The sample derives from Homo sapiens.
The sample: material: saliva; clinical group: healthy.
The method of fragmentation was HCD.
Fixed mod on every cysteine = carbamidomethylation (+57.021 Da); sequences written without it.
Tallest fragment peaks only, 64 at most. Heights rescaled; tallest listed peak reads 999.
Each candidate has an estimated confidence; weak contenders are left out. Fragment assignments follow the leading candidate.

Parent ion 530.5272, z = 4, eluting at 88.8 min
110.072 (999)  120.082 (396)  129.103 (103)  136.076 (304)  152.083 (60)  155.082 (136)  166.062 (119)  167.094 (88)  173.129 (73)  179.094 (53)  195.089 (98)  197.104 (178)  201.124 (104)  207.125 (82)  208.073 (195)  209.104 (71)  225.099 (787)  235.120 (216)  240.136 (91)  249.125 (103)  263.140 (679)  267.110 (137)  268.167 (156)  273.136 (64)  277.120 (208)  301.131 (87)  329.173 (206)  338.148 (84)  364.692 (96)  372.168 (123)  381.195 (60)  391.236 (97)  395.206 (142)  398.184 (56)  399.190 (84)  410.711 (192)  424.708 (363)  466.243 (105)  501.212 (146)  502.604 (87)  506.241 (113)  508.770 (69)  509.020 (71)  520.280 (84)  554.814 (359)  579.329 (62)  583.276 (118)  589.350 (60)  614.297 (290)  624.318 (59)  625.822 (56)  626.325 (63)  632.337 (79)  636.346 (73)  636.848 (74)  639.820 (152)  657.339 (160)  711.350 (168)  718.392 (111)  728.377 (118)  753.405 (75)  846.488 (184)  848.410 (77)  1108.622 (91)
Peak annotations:
m/z 263.140: y2
m/z 391.236: y3
m/z 520.280: y4
m/z 657.339: y5
m/z 329.173: y5^2
m/z 728.377: y6
m/z 364.692: y6^2
m/z 1108.622: y10
m/z 554.814: y10^2
m/z 636.346: y11^2
m/z 753.405: y13^2
m/z 502.604: y13^3
m/z 632.337: y16^3
m/z 508.770: y17^4
m/z 225.099: b2
m/z 372.168: b3
m/z 501.212: b4
m/z 614.297: b5
m/z 711.350: b6
m/z 848.410: b7
m/z 424.708: b7^2
m/z 506.241: b8^2
m/z 583.276: b10^2
m/z 639.820: b11^2
m/z 197.104: a2
m/z 155.082: internal PG
m/z 207.125: internal PH-CO
m/z 209.104: internal AH
m/z 235.120: internal PH
m/z 249.125: internal FE-CO
m/z 267.110: internal HQ[Deamidated]
m/z 268.167: internal PGL
m/z 273.136: internal HY-CO
m/z 277.120: internal FE
m/z 301.131: internal HY
m/z 338.148: internal AHQ[Deamidated]
m/z 395.206: internal HQ[Deamidated]K
m/z 398.184: internal PHY
m/z 466.243: internal AHQ[Deamidated]K
m/z 589.350: internal PGLLAH
m/z 110.072: immonium H
m/z 120.082: immonium F
m/z 136.076: immonium Y
m/z 509.020: y17^4+i
m/z 636.848: y11^2+i
Match: SHFELPHYPGLLAHQ[Deamidated]KPF
Chance of being right: 99%
Also possible: n/a
Modified residues: deamidation on Q15
Elemental formula: C102H143N25O25
Theoretical neutral mass: 2118.0687 Da
Share of listed intensity explained: 82%
Backbone bonds with an ion: 15 of 17
Source protein: Mucin-7 (MUC7, Q8TAX7)